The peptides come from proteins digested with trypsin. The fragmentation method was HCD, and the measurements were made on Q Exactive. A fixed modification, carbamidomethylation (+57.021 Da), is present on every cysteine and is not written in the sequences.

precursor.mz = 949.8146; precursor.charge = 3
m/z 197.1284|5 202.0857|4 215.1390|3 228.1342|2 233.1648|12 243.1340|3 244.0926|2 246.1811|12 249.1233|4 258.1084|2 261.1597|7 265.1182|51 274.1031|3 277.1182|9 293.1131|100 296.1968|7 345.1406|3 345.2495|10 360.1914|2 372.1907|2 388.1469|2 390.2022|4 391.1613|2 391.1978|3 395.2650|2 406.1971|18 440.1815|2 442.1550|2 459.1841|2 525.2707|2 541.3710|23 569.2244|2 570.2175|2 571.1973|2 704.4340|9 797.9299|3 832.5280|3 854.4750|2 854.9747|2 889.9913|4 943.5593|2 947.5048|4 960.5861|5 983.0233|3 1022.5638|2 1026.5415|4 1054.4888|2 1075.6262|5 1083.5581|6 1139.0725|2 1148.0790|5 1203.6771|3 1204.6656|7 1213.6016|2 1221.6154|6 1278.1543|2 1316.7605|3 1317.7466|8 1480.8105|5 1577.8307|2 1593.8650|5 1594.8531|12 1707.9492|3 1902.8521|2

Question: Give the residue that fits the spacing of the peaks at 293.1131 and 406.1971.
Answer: Subtraction gives 113.0840, which matches the residue mass of leucine or isoleucine (L/I) (113.0841).

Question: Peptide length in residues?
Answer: The peptide has 24 residues.

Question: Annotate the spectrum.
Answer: 197.1284 = int PV, 215.1390 = int EI-CO, 228.1342 = int IN, 233.1648 = int IF-CO, 243.1340 = int EI, 244.0926 = int EN, 246.1811 = y2, 249.1233 = int FE-CO, 258.1084 = int ADA, 261.1597 = int IF, 265.1182 = a2, 274.1031 = int SAD, 277.1182 = int FE, 293.1131 = b2, 296.1968 = int PVV, 345.1406 = int SADA, 345.2495 = y3, 360.1914 = int YPV, 372.1907 = int DQK, 388.1469 = int NSAD, 390.2022 = int EIF, 391.1613 = int FEN, 391.1978 = int INY, 395.2650 = int PVVV, 406.1971 = b3, 541.3710 = y5, 704.4340 = y6, 797.9299 = y13++, 832.5280 = y7, 854.4750 = y14++, 854.9747 = y14++ M+1, 889.9913 = y15++, 943.5593 = y8-NH3, 947.5048 = y16++, 960.5861 = y8, 983.0233 = y17++, 1026.5415 = y18++, 1075.6262 = y9, 1083.5581 = y19++, 1139.0725 = y20-H2O++, 1148.0790 = y20++, 1204.6656 = y10, 1221.6154 = y21++, 1278.1543 = y22++, 1317.7466 = y11, 1480.8105 = y12, 1577.8307 = y13-NH3, 1594.8531 = y13, 1707.9492 = y14

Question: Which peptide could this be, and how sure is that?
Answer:
- YEIFENSADAINYLQ(deam)DQKYPVVVK | fairly high

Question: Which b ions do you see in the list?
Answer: b2 and b3.

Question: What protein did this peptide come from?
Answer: Phosphoribosylamine--glycine ligase (purD, A3DEU8, Acetivibrio thermocellus), residues 120 to 143.